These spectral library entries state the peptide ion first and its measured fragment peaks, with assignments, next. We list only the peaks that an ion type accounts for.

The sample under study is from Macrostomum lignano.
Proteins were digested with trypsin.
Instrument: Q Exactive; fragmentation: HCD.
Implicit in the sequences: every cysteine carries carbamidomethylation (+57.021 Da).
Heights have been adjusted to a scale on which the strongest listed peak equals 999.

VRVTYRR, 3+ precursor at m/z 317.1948
112.087	354	imm R-NH3
120.081	70	b2-NH3^2
136.076	413	imm Y
157.108	79	y1-H2O
158.092	133	y1-NH3
175.119	999	y1
239.150	506	b2-NH3
247.646	63	y3^2
256.177	263	b2
284.172	78	y6^3
298.169	84	y4^2
311.519	168	p-NH3^3
314.193	145	y2-NH3
339.190	78	y5-NH3^2
347.703	430	y5^2
355.245	94	b3
417.241	475	y6-NH3^2
456.293	117	b4
477.257	213	y3-NH3
578.305	138	y4-NH3
677.374	98	y5-NH3
Certainty: good, 95%